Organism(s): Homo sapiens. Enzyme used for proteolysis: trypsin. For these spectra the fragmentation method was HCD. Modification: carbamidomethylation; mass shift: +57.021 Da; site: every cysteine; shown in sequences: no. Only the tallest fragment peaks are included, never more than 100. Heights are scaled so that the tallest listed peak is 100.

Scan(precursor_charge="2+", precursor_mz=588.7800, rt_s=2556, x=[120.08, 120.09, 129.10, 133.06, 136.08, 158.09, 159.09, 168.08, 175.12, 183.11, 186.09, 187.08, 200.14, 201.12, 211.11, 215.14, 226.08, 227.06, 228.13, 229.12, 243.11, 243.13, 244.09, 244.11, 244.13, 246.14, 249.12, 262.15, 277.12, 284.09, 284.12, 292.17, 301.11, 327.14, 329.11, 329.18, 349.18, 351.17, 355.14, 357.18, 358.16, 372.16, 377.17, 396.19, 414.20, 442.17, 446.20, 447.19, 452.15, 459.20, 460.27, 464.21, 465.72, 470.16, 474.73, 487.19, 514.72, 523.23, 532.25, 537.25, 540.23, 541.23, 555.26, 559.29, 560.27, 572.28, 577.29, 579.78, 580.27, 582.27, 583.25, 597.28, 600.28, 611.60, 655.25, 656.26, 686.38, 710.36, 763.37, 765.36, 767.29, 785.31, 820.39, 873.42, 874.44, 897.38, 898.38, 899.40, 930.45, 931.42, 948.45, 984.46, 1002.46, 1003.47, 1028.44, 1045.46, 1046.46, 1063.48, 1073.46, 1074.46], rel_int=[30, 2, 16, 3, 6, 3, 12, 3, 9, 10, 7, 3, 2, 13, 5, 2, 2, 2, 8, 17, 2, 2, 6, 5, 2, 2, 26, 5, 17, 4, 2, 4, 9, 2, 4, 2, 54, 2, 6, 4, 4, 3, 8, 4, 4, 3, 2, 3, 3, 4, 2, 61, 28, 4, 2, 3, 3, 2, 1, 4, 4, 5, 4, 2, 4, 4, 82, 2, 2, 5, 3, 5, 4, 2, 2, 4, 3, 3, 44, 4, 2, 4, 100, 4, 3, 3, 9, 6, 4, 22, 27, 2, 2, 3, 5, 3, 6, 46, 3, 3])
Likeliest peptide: IN(deam)QGWLDSSR 0.90
Modified residues: deamidation on N2; Monoisotopic mass: 1175.5571 Da; Matched intensity: 69%; Organism: Homo sapiens; Neutral mass: 1175.545 Da; Order not fixed by the main ion series: none
What each peak is: 820.39 = y(7) | 577.29 = y(5) | 464.21 = y(4) | 349.18 = y(3) | 1063.48 = y(9) | 763.37 = y(6) | 465.72 = y(8)-H2O++ | 948.45 = y(8) | 931.42 = y(8)-NH3 | 229.12 = b(2) | 201.12 = a(2) | 159.09 = immonium W | 898.38 = b(8)-NH3 | 175.12 = y(1) | 301.11 = internal-N(deam)QG | 244.09 = internal-N(deam)Q | 1046.46 = y(9)-NH3 | 262.15 = y(2) | 582.27 = b(5)-H2O | 244.11 = internal-GW | 211.11 = b(2)-H2O | 357.18 = b(3) | 930.45 = y(8)-H2O | 572.28 = a(5) | 396.19 = b(4)-H2O | 600.28 = b(5) | 560.27 = y(5)-NH3 | 414.20 = b(4) | 372.16 = internal-QGW | 158.09 = y(1)-NH3 | 583.25 = b(5)-NH3 | 487.19 = internal-N(deam)QGW | 1045.46 = y(9)-H2O | 446.20 = y(4)-H2O | 474.73 = y(8)++ | 579.78 = precursor-H2O++ | 329.18 = a(3) | 580.27 = precursor-NH3++ | 559.29 = y(5)-H2O | 532.25 = y(9)++